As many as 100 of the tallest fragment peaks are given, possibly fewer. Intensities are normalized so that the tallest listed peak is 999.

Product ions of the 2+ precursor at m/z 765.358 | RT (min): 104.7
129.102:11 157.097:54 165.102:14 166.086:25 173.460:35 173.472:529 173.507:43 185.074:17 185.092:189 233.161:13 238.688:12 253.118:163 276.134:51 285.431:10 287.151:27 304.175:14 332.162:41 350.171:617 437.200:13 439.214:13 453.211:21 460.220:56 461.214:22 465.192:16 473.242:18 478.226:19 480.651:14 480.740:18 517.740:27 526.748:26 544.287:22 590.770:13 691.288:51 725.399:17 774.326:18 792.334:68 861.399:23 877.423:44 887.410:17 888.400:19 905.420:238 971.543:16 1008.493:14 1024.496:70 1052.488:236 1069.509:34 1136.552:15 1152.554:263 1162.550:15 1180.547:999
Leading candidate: FRC[Carboxymethyl]PETLFQPSF
Certainty: firm
Chemical formula: C71H100N16O20S | Explained intensity: 79% | Backbone bonds with an ion: 9 of 11 | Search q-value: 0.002
Peak identities: {"b9": 1180.547, "y3": 350.171, "a9": 1152.554, "b7": 905.420, "b8": 1052.488, "internal PS": 185.092, "y2": 253.118, "a8": 1024.496, "b6": 792.334, "y4-18": 460.220, "internal PS-28": 157.097, "b5": 691.288, "internal FQ": 276.134, "a7": 877.423, "y3-18": 332.162, "b8-18^2": 517.740, "b2-17": 287.151, "b8^2": 526.748, "y1": 166.086, "b7^2": 453.211, "b7-17": 888.400, "y4": 478.226, "b6-18": 774.326, "b7-18": 887.410, "b3": 465.192, "b2": 304.175, "a3": 437.200, "b9^2": 590.770}

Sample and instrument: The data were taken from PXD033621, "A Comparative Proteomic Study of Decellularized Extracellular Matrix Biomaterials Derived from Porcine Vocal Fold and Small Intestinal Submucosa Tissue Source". Biological source: Sus scrofa. Sample conditions: material: vocal fold; treatment: decellularized. Proteolytic enzyme: trypsin. Spectra from Orbitrap Fusion.